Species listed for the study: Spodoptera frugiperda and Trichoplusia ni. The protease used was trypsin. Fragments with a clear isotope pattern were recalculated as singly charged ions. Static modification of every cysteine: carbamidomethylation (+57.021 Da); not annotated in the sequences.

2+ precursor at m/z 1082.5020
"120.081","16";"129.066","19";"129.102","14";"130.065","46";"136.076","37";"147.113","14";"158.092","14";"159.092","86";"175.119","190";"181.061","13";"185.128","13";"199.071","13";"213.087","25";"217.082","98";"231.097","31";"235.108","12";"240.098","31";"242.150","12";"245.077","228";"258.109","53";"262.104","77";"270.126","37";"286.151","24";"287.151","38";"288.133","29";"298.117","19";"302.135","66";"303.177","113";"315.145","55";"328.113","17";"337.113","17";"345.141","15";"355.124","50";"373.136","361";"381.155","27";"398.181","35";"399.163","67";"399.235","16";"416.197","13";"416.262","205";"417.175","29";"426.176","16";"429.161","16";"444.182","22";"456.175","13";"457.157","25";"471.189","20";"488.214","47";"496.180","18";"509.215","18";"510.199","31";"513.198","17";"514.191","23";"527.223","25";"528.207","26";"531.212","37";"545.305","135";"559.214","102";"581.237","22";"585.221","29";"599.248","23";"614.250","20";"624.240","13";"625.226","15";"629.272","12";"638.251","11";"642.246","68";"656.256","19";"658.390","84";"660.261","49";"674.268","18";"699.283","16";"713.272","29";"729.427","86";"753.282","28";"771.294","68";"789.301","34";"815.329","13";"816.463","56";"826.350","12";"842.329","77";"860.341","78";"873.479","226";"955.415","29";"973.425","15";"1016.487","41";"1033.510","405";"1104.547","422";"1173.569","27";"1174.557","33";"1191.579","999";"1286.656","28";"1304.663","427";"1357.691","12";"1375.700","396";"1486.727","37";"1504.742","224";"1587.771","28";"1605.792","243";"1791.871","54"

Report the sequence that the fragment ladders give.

The precursor's neutral mass is 2162.989 Da, given m/z 1082.5020 and charge 2+.

y series (read from the C-terminus; start 19.018, water plus a proton):
y1 175.119: +156.101 = R
y2 303.177: +128.058 = Q
y3 416.262: +113.085 = L/I
y4 545.305: +129.043 = E
y5 658.390: +113.085 = L/I
y6 729.427: +71.037 = A
y7 816.463: +87.036 = S
y8 873.479: +57.016 = G
y9 1033.510: +160.031 = C(+57.02)
y10 1104.547: +71.037 = A
y11 1191.579: +87.032 = S
y12 1304.663: +113.084 = L/I
y13 1375.700: +71.037 = A
y14 1504.742: +129.042 = E
y15 1605.792: +101.050 = T
y16 1791.871: +186.079 = W
From the end of the y ladder to the whole peptide (MH+): 372.13 = an unread stretch

With a proton (1.007) as the starting point, the b ladder from the N-terminus reads:
b2 245.077: +244.070 = a gap that fits D + E, or M(+15.99) + P (order open)
b3 373.136: +128.059 = Q
b4 559.214: +186.078 = W
b5 660.261: +101.047 = T
b6 789.301: +129.040 = E
b7 860.341: +71.040 = A
b8 973.425: +113.084 = L/I

These singly charged ions give only part of the sequence: (244.070 Da)QWTEALSACGSALELQR. L = Leu or Ile.

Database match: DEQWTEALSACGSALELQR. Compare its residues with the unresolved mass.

- DE: calculated 244.070, observed 244.070
Total: 2162.990 Da calculated, 2162.989 Da from the precursor.

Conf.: 99%
What each peak is: 175.12 y1, 303.18 y2, 416.26 y3, 545.31 y4, 658.39 y5, 729.43 y6, 816.46 y7, 873.48 y8, 1033.51 y9, 1104.55 y10, 1191.58 y11, 1304.66 y12, 1375.70 y13, 1504.74 y14, 1605.79 y15, 1791.87 y16, 245.08 b2, 373.14 b3, 559.21 b4, 660.26 b5, 789.30 b6, 860.34 b7, 973.43 b8, 158.09 y1-NH3, 286.15 y2-NH3, 399.24 y3-NH3, 1016.49 y9-NH3, 1173.57 y11-H2O, 1174.56 y11-NH3, 1286.66 y12-H2O, 1357.69 y13-H2O, 1486.73 y14-H2O, 1587.77 y15-H2O, 355.12 b3-H2O, 642.25 b5-H2O, 771.29 b6-H2O, 842.33 b7-H2O, 955.42 b8-H2O, 217.08 a2, 345.14 a3, 185.13 int(AL), 213.09 int(TE-H2O), 231.10 int(TE), 240.10 int(EQ-H2O), 242.15 int(LQ), 258.11 int(EQ), 270.13 int(WT-H2O), 287.15 int(QW-CO), 288.13 int(WT), 302.14 int(TEA), 315.15 int(QW), 417.18 int(WTE), 488.21 int(WTEA), 159.09 immonium W